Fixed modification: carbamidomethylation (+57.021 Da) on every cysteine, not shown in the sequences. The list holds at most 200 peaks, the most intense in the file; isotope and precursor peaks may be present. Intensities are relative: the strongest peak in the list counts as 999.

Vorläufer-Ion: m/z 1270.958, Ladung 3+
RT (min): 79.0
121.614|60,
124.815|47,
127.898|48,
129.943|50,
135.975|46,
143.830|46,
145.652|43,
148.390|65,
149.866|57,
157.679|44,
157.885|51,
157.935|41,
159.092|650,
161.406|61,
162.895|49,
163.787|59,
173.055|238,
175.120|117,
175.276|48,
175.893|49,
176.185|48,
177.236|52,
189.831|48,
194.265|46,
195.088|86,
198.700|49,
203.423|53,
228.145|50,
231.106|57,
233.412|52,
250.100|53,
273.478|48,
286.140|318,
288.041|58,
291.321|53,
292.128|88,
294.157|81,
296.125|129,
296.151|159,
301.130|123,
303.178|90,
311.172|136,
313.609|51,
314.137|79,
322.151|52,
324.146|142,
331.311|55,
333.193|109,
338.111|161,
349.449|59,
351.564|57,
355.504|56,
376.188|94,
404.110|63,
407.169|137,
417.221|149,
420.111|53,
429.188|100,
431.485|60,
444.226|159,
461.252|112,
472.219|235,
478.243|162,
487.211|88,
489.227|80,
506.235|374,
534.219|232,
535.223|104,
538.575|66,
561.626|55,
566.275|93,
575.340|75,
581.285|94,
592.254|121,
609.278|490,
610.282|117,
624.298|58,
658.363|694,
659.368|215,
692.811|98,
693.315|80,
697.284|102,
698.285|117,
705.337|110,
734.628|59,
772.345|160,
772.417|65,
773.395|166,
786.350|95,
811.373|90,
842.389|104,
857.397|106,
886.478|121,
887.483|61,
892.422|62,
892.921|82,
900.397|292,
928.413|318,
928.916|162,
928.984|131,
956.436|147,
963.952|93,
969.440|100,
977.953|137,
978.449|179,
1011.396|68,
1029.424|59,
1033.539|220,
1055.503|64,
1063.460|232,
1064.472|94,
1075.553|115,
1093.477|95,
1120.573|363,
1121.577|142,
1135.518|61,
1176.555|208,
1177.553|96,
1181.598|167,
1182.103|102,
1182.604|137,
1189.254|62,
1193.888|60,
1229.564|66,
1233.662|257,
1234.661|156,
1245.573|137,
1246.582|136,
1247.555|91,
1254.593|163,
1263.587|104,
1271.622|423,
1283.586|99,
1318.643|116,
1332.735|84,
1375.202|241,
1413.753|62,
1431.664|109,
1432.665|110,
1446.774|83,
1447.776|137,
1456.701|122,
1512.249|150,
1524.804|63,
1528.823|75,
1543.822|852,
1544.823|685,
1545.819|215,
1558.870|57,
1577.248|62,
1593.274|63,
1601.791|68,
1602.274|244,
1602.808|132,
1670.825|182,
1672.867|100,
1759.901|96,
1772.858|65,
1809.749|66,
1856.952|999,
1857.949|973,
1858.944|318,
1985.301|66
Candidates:
- [Carbamyl]-EIWHYQYLSWPDHGVPSEPGGVLSFLDQINQR [0.90]
Mods: carbamylation on the N-terminus; Elemental formula: C175H248N46O51; Bonds covered: 27 of 31; Protein match: Tyrosine-protein phosphatase non-receptor type 6 (PTPN6, P29350); Taxon: Homo sapiens; Precursor neutral mass: 3809.852 Da
Annotated peaks: 175.120: y1, 303.178: y2, 417.221: y3, 658.363: y5, 773.395: y6, 886.478: y7, 1033.539: y8, 1120.573: y9, 1233.662: y10, 1332.735: y11, 1446.774: y13, 1543.822: y14, 772.417: y14 2+, 1672.867: y15, 1759.901: y16, 1856.952: y17, 928.984: y17 2+, 1075.553: y20 2+, 1181.598: y22 2+, 1601.791: y28 2+, 173.055: b1, 286.140: b2, 472.219: b3, 609.278: b4, 772.345: b5, 900.397: b6, 1063.460: b7, 1176.555: b8, 1263.587: b9, 928.413: b14 2+, 977.953: b15 2+, 1577.248: b27 2+, 1593.274: y28-NH3 2+, 1245.573: b9-H2O, 1431.664: b10-H2O, 969.440: b15-NH3 2+, 444.226: a3, 581.285: a4, 195.088: int HG, 292.128: int YQ, 294.157: int HGV, 296.125: int PSE-H2O, 296.151: int WH-CO, 301.130: int HY, 311.172: int PGGV, 314.137: int PSE, 324.146: int WH, 376.188: int FLD, 407.169: int PDHG, 429.188: int HYQ, 487.211: int WHY, 506.235: int PDHGV, 592.254: int HYQY, 159.092: immonium W, 610.282: b4 isotope, 659.368: y5 isotope, 887.483: y7 isotope, 928.916: b14 2+ isotope, 978.449: b15 2+ isotope, 1064.472: b7 isotope, 1121.577: y9 isotope, 1177.553: b8 isotope, 1182.103: y22 2+ isotope, 1182.604: y22 2+ 2nd isotope, 1234.661: y10 isotope, 1246.582: b9-H2O isotope, 1432.665: b10-H2O isotope, 1447.776: y13 isotope, 1544.823: y14 isotope, 1545.819: y14 2nd isotope, 1857.949: y17 isotope, 1858.944: y17 2nd isotope

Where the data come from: The sample originates from Homo sapiens. The enzyme used for digestion was trypsin. Acquired with HCD fragmentation.